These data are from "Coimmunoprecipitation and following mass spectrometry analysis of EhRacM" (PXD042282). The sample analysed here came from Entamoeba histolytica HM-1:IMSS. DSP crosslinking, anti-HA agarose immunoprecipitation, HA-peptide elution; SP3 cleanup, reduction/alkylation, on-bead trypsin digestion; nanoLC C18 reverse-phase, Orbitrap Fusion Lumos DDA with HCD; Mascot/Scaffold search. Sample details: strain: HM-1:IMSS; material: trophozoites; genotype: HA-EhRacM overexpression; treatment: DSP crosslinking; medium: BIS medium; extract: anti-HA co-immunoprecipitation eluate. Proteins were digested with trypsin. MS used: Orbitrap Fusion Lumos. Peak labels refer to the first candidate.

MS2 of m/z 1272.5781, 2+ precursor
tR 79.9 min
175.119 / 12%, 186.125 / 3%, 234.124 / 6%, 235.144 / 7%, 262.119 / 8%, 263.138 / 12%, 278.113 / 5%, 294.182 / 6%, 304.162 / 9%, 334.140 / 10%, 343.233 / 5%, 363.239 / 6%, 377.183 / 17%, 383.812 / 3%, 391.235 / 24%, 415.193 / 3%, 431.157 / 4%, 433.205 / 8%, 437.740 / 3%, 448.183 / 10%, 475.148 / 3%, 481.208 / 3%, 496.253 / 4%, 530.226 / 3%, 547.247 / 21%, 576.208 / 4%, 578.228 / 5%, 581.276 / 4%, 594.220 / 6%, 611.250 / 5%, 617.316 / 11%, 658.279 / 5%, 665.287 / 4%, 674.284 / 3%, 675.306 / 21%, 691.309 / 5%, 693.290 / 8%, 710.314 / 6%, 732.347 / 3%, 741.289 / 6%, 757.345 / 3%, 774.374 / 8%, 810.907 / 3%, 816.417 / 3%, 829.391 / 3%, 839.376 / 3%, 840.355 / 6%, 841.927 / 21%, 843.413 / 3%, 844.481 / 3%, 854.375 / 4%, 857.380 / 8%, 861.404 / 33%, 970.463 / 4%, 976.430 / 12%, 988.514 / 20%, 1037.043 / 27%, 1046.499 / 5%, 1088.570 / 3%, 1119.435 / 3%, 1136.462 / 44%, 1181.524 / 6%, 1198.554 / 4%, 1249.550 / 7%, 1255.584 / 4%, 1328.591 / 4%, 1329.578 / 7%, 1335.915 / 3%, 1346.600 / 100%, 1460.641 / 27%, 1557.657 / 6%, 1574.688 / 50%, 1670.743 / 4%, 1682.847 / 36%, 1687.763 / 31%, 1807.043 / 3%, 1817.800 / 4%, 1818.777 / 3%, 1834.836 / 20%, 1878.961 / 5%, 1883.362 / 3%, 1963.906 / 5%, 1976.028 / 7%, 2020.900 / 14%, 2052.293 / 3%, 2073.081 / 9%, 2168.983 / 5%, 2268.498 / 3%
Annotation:
175.119,y1 +R
304.162,y2 +E
433.205,y3 +E
547.247,y4 +N
675.306,y5 +Q
774.374,y6 +V
861.404,y7 +S
976.430,y8 +D
1136.462,y9 +C[+57.0215]
1249.550,y10 +I
1346.600,y11 +P
1460.641,y12 +N
1574.688,y13 +N
1687.763,y14 +L
1834.836,y15 +F
2020.900,y17 +GE
263.138,b2 +VY
377.183,b3 +N
581.276,b5 +FG
710.314,b6 +E
857.380,b7 +F
970.463,b8 +L
1198.554,b10 +NN
415.193,y3-18
530.226,y4-17
658.279,y5-17
757.345,y6-17
1119.435,y9-17
1328.591,y11-18
1329.578,y11-17
665.287,y11-17^2
1557.657,y13-17
1670.743,y14-17
1817.800,y15-17
693.290,b6-17
839.376,b7-18
840.355,b7-17
1181.524,b10-17
235.144,a2
829.391,a7
234.124,internal-NF-28
262.119,internal-NF
278.113,internal-YN
334.140,internal-FGE
448.183,internal-NFGE
481.208,internal-FGEF
Rank 1: VYNFGEFLNNPIC[+57.0215]DSVQNEER 0.99
Modifications: carbamidomethylation on C13 | Chemical formula: C110H162N30O38S | Share of listed intensity explained: 67% | Backbone bonds with an ion: 19 of 20 | From protein: Proteasome regulatory subunit, putative (EHI_103850, C4LVM7)